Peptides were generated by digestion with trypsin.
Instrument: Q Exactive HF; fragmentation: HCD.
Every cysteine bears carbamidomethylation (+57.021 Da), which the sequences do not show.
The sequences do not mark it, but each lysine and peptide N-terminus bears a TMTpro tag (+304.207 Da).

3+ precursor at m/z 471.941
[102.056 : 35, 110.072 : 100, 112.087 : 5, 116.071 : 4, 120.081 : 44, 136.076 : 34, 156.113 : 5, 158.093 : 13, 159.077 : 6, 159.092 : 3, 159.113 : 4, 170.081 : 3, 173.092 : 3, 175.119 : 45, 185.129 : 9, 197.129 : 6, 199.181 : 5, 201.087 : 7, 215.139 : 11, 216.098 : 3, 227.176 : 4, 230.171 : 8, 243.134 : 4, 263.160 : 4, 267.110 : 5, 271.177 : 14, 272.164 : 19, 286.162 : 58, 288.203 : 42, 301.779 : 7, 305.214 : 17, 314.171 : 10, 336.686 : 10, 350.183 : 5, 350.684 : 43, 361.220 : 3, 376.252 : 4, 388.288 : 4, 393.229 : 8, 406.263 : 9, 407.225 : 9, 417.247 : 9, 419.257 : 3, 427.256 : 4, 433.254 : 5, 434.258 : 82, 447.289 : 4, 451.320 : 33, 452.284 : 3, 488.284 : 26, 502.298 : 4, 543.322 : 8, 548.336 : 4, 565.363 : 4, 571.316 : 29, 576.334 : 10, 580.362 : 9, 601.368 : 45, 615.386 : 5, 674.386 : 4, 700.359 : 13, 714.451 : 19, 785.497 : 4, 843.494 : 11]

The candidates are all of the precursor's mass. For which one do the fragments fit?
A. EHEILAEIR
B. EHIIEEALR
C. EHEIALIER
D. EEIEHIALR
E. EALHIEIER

Best fit: A
Matched b and y ions: 13 for A, 7 for B, 11 for C, 3 for D and 3 for E.

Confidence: confident, 99%
Marked peaks:
imm(E): 102.06
imm(H): 110.07
imm(R-17): 112.09
y1-17: 158.09
AE-28 internal: 173.09
y1: 175.12
LA internal: 185.13
IL-28 internal: 199.18
AE internal: 201.09
EI-28 internal: 215.14
IL internal: 227.18
EI internal: 243.13
HE internal: 267.11
y2-17: 271.18
b2^2: 286.16
y2: 288.20
tag ion: 305.21
LAE internal: 314.17
b3^2: 350.68
a1: 406.26
b4^2: 407.23
y3: 417.25
EILA internal: 427.26
b1: 434.26
y4: 488.28
a2: 543.32
b2: 571.32
y5: 601.37
b3: 700.36
y6: 714.45
y7: 843.49